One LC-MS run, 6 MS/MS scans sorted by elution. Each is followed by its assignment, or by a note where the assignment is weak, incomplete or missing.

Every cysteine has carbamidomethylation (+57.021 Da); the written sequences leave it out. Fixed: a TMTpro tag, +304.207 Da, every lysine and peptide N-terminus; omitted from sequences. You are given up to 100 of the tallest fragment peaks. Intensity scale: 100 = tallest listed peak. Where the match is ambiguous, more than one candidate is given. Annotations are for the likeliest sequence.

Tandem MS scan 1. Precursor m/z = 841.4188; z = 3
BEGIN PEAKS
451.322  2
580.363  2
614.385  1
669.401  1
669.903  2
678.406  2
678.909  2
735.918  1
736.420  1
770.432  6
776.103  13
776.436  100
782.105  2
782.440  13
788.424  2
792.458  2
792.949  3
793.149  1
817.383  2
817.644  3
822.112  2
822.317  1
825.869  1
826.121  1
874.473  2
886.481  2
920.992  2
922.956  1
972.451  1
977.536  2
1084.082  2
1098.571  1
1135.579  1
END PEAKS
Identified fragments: 451.322 -> y1 +K; 580.363 -> y2 +E; 678.406 -> y6++; 735.918 -> y7++ +D; 669.401 -> y6-H2O++; 669.903 -> y6-NH3++; 817.383 -> b4-H3PO4; 922.956 -> b10-H3PO4++; 678.909 -> y6++ isotope; 736.420 -> y7++ isotope
Top hit: S[+79.9663]LS[+79.9663]YHDEVKDEK
P(correct): 45%
Runners-up: SLS[+79.9663]Y[+79.9663]HDEVKDEK (prob. 25%); S[+79.9663]LSY[+79.9663]HDEVKDEK (prob. 20%)
The fragments leave the site open.

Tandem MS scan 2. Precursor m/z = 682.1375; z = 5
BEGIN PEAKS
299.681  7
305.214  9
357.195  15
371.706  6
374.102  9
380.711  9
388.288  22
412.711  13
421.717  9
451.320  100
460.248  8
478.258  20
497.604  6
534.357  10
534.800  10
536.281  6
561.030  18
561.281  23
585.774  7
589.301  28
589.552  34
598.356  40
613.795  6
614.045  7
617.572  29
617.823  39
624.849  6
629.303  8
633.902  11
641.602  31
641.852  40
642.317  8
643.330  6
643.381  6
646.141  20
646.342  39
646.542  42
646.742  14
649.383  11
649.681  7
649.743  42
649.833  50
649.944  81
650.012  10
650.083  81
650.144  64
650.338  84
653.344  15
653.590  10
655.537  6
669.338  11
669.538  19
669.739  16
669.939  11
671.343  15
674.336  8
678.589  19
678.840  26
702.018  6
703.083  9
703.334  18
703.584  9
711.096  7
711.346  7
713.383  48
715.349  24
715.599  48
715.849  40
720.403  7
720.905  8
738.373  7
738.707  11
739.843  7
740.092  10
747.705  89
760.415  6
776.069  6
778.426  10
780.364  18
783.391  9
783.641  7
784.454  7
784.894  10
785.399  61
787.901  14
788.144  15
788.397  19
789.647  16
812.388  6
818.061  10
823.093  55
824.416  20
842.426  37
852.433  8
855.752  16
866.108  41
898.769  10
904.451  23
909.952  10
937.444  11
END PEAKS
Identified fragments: 451.320 -> y1 +K; 598.356 -> y2 +M[+15.9949]; 299.681 -> y2++; 713.383 -> y3 +D; 357.195 -> y3++; 842.426 -> y4 +E; 421.717 -> y4++; 478.258 -> y5++ +L; 534.800 -> y6++ +I; 497.604 -> y9+++ +REH; 671.343 -> b3 +HND; 780.364 -> b13+++; 818.061 -> b14+++ +I; 855.752 -> b15+++ +L; 898.769 -> b16+++ +E; 534.357 -> y2-CH4SO; 649.383 -> y3-CH4SO; 778.426 -> y4-CH4SO; 824.416 -> y4-H2O; 412.711 -> y4-H2O++; 643.381 -> b6-H3PO4++; 852.433 -> b9-H3PO4++; 909.952 -> b10-H3PO4++; 669.338 -> prec-CH4SO^5; 305.214 -> cleaved tag; 669.538 -> prec-CH4SO^5 isotope; 669.739 -> prec-CH4SO^5 2nd isotope; 669.939 -> prec-CH4SO^5 3rd isotope
Top hit: HNDKLS[+79.9663]CEEDREHILEDM[+15.9949]K
P(correct): 99%
PTMs: phosphorylation on S6 and oxidation on M18 | Formula: C121[13C]21H232N33[15N]6O50PS2 | Calculated monoisotopic mass: 3405.6516 Da

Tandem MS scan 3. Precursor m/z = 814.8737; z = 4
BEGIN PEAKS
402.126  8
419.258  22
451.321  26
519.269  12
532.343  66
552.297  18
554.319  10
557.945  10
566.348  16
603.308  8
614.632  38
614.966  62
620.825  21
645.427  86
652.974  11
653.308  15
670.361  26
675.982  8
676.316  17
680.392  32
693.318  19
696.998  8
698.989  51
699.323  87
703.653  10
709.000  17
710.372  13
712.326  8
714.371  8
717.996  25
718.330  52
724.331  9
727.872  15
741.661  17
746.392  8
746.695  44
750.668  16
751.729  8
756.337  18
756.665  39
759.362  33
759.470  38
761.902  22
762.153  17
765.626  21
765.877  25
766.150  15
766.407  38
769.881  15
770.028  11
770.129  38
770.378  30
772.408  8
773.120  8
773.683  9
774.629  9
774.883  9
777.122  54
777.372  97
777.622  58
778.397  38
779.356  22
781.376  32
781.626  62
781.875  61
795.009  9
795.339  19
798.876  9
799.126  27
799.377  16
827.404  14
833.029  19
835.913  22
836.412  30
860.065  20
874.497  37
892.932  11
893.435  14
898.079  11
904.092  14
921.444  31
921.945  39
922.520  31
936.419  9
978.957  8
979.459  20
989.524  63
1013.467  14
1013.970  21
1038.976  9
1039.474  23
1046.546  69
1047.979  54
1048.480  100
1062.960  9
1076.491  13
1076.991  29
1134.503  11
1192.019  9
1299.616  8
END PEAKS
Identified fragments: 451.321 -> y1 +K; 552.297 -> y6++; 620.825 -> y7++ +H; 670.361 -> y8++ +V; 727.872 -> y9++ +D; 778.397 -> y10++ +T; 519.269 -> y10+++; 835.913 -> y11++ +D; 892.932 -> y12++ +N; 921.444 -> y13++ +G; 614.632 -> y13+++; 978.957 -> y14++ +D; 652.974 -> y14+++; 756.665 -> y17+++ +GSS[+79.9663]; 419.258 -> b1 +N; 532.343 -> b2 +I; 645.427 -> b3 +L; 759.470 -> b4 +N; 874.497 -> b5 +D; 989.524 -> b6 +D; 1046.546 -> b7 +G; 769.881 -> y10-NH3++; 827.404 -> y11-NH3++; 1013.467 -> y15-H3PO4++; 798.876 -> prec-CH4SO++++; 402.126 -> NDDG internal; 614.966 -> y13+++ isotope; 653.308 -> y14+++ isotope; 799.126 -> prec-CH4SO++++ isotope; 799.377 -> prec-CH4SO++++ 2nd isotope; 836.412 -> y11++ isotope; 893.435 -> y12++ isotope; 921.945 -> y13++ isotope; 1013.970 -> y15-H3PO4++ isotope
Top hit: NILNDDGSS[+79.9663]DGNDTDVHSM[+15.9949]FDRK
P(correct): 80%
Runners-up: NILNDDGS[+79.9663]SDGNDTDVHSM[+15.9949]FDRK (prob. 15%)
The fragments leave the site open.

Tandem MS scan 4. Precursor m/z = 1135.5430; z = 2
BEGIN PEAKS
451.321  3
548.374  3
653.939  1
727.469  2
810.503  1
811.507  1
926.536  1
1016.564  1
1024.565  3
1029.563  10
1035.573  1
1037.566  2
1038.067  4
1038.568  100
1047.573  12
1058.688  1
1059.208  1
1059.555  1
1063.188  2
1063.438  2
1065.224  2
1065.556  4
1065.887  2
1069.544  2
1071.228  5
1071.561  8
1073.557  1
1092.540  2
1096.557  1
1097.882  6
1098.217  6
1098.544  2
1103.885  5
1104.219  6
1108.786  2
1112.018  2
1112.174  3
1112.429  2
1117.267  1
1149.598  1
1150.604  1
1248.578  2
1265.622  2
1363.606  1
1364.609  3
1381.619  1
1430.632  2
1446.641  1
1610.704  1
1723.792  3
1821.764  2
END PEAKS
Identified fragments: 451.321 -> y1 +K; 727.469 -> y3 +YI; 810.503 -> y4-H3PO4; 1149.598 -> b7-H3PO4; 1150.604 -> b7-H3PO4 isotope
Top hit: INRYNS[+79.9663]DDT[+79.9663]YIK
P(correct): 85%
PTMs: phosphorylation on S6 and phosphorylation on T9 | Formula: C81[13C]14H152N20[15N]4O35P2 | Calculated monoisotopic mass: 2269.0678 Da

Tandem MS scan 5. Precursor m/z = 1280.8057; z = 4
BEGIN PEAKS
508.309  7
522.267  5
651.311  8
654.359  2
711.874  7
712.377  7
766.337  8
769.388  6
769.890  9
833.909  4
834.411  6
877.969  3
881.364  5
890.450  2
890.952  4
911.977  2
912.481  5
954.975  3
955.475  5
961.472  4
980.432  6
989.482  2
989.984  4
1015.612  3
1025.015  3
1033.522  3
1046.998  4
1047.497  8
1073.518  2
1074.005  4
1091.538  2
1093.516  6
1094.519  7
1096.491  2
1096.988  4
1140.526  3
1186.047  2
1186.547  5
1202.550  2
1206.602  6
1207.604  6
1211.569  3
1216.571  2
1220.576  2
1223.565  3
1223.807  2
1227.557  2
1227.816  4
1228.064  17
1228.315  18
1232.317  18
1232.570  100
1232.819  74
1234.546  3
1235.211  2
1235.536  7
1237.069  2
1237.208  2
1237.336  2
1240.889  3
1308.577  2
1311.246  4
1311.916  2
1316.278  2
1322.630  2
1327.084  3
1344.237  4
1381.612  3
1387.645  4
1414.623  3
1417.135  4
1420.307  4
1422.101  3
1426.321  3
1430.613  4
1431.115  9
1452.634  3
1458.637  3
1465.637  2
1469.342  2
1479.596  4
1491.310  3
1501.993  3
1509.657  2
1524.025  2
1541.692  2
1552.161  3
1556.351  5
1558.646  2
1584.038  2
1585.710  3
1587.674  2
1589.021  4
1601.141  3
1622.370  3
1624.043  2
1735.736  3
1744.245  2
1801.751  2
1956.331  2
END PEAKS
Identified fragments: 522.267 -> y4; 651.311 -> y5 +E; 766.337 -> y6 +D; 881.364 -> y7 +D; 980.432 -> y8 +V; 1093.516 -> y9 +I; 1206.602 -> y10 +I; 1465.637 -> y21++; 1015.612 -> b3 +KYD; 508.309 -> b3++; 654.359 -> b5++ +YE; 711.874 -> b6++ +D; 769.388 -> b7++ +D; 833.909 -> b8++ +E; 890.450 -> b9++ +I; 954.975 -> b10++ +E; 911.977 -> y13-H3PO4++; 1033.522 -> y15-H3PO4++; 1074.005 -> y15-NH3++; 989.482 -> b11-H3PO4++; 1046.998 -> b12-H3PO4++; 1186.047 -> b14-H3PO4++; 712.377 -> b6++ isotope; 769.890 -> b7++ isotope; 834.411 -> b8++ isotope; 890.952 -> b9++ isotope; 955.475 -> b10++ isotope; 989.984 -> b11-H3PO4++ isotope; 1047.497 -> b12-H3PO4++ isotope; 1094.519 -> y9 isotope; 1186.547 -> b14-H3PO4++ isotope; 1207.604 -> y10 isotope
Top hit: KYDYEDDEIES[+79.9663]DYDDEEDQDS[+79.9663]KDIIVDDEYPSR
P(correct): 98%
PTMs: phosphorylation on S11 and phosphorylation on S21 | Formula: C194[13C]21H320N42[15N]6O91P2 | Calculated monoisotopic mass: 5119.1890 Da

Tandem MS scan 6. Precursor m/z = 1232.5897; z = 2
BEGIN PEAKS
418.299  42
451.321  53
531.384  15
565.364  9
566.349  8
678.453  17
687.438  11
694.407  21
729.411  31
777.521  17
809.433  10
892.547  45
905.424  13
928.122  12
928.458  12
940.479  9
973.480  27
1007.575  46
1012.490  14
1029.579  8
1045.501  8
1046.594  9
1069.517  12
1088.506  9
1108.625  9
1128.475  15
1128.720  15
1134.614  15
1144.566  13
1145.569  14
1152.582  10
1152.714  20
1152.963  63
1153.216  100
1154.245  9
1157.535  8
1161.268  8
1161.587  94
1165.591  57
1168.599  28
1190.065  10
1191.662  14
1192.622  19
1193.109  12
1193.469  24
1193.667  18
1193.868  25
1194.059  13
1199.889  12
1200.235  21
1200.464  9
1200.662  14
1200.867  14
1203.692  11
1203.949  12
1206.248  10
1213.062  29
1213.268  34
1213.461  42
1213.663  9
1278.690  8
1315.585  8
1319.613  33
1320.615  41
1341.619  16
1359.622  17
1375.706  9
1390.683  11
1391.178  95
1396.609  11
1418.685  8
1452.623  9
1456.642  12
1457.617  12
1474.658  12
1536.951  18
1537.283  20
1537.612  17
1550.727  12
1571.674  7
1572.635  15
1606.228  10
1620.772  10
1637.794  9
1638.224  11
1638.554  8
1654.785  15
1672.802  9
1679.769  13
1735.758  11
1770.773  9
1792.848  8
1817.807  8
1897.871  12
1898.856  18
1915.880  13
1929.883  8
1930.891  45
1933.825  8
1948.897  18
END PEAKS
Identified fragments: 451.321 -> y1 +K; 566.349 -> y2 +D; 729.411 -> y3 +Y; 973.480 -> y5 +ED; 1088.506 -> y6 +D; 1457.617 -> y9 +TTS[+79.9663]; 1572.635 -> y10 +D; 418.299 -> b1 +I; 531.384 -> b2 +I; 678.453 -> b3 +F; 777.521 -> b4 +V; 892.547 -> b5 +D; 1007.575 -> b6 +D; 1108.625 -> b7 +T; 1735.758 -> b12; 1157.535 -> y7-H3PO4; 1359.622 -> y9-H3PO4; 1474.658 -> y10-H3PO4; 1948.897 -> y14-H3PO4; 1191.662 -> b8-H2O; 1278.690 -> b9-H3PO4; 1637.794 -> b12-H3PO4; 1915.880 -> b14-H3PO4
Top hit: IIFVDDTTS[+79.9663]DEDYDK
P(correct): 75%
Runners-up: IIFVDDTT[+79.9663]SDEDYDK (prob. 20%)
The fragments leave the site open.

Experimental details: The sample is from Plasmodium falciparum 3D7. Experimental condition: strain: 3D7; material: schizonts; treatment: compound 2 for 2 h then washout for 15 min; extract: phosphopeptides (SMOAC TiO2 and Fe-NTA), high pH reversed-phase fraction; tmt mix: PKG-GFP control, pkg T695A and pkg T695E lines (rapamycin treated), 3 biological x 2 technical replicates; fraction: 4. Proteolytic enzyme: trypsin. Instrument: Orbitrap Eclipse (fragmentation by CID).